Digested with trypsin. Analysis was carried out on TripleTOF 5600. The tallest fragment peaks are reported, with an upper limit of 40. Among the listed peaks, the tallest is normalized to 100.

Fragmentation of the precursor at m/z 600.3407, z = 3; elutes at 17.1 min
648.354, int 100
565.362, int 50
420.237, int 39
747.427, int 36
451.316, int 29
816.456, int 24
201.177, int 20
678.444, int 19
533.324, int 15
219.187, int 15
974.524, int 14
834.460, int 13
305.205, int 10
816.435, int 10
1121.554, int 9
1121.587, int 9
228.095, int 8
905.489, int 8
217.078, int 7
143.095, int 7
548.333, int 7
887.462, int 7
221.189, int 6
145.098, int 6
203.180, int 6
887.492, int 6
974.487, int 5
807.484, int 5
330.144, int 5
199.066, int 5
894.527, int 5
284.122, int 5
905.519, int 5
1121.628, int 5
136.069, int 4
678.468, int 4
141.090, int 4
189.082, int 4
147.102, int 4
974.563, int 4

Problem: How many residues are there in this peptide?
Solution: Residues: 11.

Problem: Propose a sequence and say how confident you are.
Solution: [+304.2054]-DIDVSASELNK[+304.2054] (confident)

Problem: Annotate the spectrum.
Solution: 420.237 b1, 451.316 y1, 533.324 b2, 548.333 y2-NH3, 565.362 y2, 648.354 b3, 678.444 y3, 747.427 b4, 807.484 y4, 816.435 b5-H2O, 834.460 b5, 887.492 b6-H2O, 894.527 y5, 905.489 b6, 974.524 b7-H2O, 1121.554 b8

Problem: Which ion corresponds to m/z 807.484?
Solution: m/z 807.484 is assigned as y4, that is, the last 4 residues (ELNK), charge 1+.

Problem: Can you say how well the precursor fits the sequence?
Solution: Theoretical m/z 600.3384; mass error +3.8 ppm.